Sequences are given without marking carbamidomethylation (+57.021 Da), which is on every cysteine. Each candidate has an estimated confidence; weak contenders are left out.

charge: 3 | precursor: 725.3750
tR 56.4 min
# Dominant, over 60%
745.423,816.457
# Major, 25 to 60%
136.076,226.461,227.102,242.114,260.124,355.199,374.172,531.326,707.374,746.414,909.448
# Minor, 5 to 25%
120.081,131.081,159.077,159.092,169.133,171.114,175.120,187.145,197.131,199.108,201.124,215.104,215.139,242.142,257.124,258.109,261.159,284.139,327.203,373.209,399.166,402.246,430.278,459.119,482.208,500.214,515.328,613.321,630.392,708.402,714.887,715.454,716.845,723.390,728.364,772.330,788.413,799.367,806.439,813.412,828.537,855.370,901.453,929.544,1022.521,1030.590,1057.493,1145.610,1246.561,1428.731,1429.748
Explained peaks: {"y1 +R": 175.12, "y4 +ALA": 430.28, "y5 +T": 531.33, "y6 +V": 630.39, "y7 +D": 745.42, "y8 +A": 816.46, "y9 +L": 929.54, "y10 +T": 1030.59, "y11 +D": 1145.61, "y13^2+ +PW": 714.89, "y14^2+ +F": 788.41, "y16^2+ +PE": 901.45, "b2 +SA": 159.08, "b3 +T": 260.12, "b4 +L": 373.21, "b3-18": 242.11, "b4-18": 355.20, "b7-18": 728.36, "a2": 131.08, "int. TL-28": 187.15, "int. PE-28": 199.11, "int. VT": 201.12, "int. DV": 215.10, "int. TL": 215.14, "int. PE": 227.10, "int. PW": 284.14, "int. PEF": 374.17, "int. PWD": 399.17, "int. PWDT": 500.21, "int. PEFPWD": 772.33, "Imm-F": 120.08, "Imm-W": 159.09}
Ranked matches:
* SATLPEFPWDTLADVTALAR (0.99)
Explained intensity: 62% | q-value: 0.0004 | Neutral mass: 2173.103 Da

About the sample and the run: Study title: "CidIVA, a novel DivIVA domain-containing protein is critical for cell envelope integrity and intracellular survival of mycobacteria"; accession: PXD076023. Recorded for this sample: organism: Mycobacterium smegmatis; material: cell lysate immunoprecipitate; treatment: anti-FLAG pull-down; time: 12 h growth. The proteins were cleaved with trypsin. The instrument was orbitrap, and the fragmentation method was HCD.